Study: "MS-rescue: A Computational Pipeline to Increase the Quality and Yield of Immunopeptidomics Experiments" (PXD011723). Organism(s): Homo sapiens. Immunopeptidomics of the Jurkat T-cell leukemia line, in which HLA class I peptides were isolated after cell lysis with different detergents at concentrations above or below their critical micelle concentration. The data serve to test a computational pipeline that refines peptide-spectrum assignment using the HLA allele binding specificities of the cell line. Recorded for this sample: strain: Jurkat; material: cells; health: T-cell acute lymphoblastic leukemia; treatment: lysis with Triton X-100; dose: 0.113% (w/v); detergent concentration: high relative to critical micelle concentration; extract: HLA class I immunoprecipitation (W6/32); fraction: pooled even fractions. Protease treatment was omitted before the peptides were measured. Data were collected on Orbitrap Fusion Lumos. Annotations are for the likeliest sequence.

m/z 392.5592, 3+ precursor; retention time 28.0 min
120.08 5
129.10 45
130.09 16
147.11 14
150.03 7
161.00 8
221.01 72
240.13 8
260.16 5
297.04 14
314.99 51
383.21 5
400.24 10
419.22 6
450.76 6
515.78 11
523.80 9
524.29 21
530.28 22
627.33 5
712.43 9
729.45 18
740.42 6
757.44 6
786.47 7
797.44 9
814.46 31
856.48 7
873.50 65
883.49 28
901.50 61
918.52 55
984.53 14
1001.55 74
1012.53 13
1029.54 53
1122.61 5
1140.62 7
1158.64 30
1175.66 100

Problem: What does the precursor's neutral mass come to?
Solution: 1174.656 Da, from (m/z − 1.00728) × 3.

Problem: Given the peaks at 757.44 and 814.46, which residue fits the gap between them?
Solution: A residue mass of 57.02, that of glycine (G), matches the observed gap of 57.02.

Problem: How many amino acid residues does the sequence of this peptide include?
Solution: A total of 10 residues.

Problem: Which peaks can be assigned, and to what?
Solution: y1 +K = 147.11; y4 +GSQ = 419.22; b3 +RSR = 400.24; b6 +FPI = 757.44; b7 +G = 814.46; b8 +S = 901.50; y1-H2O = 129.10; y1-NH3 = 130.09; y9-H2O = 1001.55; b3-NH3 = 383.21; b4-NH3 = 530.28; b5-NH3 = 627.33; b6-NH3 = 740.42; b7-NH3 = 797.44; b8-H2O = 883.49; b9-NH3 = 1012.53; a6 = 729.45; a7 = 786.47; a8 = 873.50; precursor = 1175.66; imm. F = 120.08

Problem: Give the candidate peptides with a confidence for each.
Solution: RSRFPIGSQK (99%)

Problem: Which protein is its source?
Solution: Protein moonraker (KIAA0753, Q2KHM9), residues 391 to 400.

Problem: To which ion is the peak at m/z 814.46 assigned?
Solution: The ion at m/z 814.46 is b7, corresponding to the first 7 residues (RSRFPIG), charge 1+.

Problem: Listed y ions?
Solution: y1 and y4.